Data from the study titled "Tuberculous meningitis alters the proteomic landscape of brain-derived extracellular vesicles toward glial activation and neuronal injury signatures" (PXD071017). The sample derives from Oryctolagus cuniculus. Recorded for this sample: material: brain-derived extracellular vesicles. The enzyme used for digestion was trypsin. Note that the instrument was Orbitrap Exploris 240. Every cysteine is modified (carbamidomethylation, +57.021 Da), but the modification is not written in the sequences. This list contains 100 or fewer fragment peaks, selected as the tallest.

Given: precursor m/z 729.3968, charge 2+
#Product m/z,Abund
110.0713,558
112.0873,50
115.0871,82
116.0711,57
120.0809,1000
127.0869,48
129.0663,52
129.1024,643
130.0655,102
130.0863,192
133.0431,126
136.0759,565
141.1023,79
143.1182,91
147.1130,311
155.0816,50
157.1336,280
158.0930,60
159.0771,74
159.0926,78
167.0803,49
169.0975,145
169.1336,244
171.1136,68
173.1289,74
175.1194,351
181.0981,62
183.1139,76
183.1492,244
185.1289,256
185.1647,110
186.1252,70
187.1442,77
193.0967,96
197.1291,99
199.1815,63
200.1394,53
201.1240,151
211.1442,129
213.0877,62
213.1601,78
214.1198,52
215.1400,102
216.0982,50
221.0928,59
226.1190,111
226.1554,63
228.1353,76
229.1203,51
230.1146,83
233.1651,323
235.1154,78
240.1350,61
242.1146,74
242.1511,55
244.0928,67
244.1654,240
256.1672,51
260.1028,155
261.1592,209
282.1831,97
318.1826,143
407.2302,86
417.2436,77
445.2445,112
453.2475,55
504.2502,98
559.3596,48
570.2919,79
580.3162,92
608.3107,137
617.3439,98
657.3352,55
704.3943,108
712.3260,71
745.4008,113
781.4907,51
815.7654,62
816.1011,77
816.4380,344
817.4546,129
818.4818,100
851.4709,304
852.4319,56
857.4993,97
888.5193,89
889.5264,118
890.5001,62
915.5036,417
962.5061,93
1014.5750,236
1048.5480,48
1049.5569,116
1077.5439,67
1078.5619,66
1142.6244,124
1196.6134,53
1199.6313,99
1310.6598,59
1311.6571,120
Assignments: y1 +R (175.1194) | y4 +SQN (504.2502) | y5 +L (617.3439) | y6 +Q (745.4008) | y7 +A (816.4380) | y8 +V (915.5036) | y9 +V (1014.5750) | y10 +Q (1142.6244) | b2 +AL (185.1289) | y1-17 (158.0930) | a2 (157.1336) | immonium R-17 (112.0873)
Candidates, best first:
1. ALMQVVAQLSQNR - 99%
Molecular formula: C61H108N20O19S
Theoretical neutral mass: 1456.7820 Da
Share of listed intensity explained: 18%
Bonds covered: 9 of 12
Source protein: NIF3-like protein 1 (NIF3L1, G1SZS0)
Protein positions: 217-229
Protein's organism: Oryctolagus cuniculus
Neutral mass: 1456.779 Da
Order taken from the database: A1-L2, S10-N12
Apparently also in the isolation window: LFGYQPAIYYPK, charge 2, m/z 730.38; its peaks: y1 (147.1130) | y2 (244.1654) | b2 (261.1592) | b3 (318.1826) | y3 (407.2302) | y4 (570.2919) | y7 (851.4709)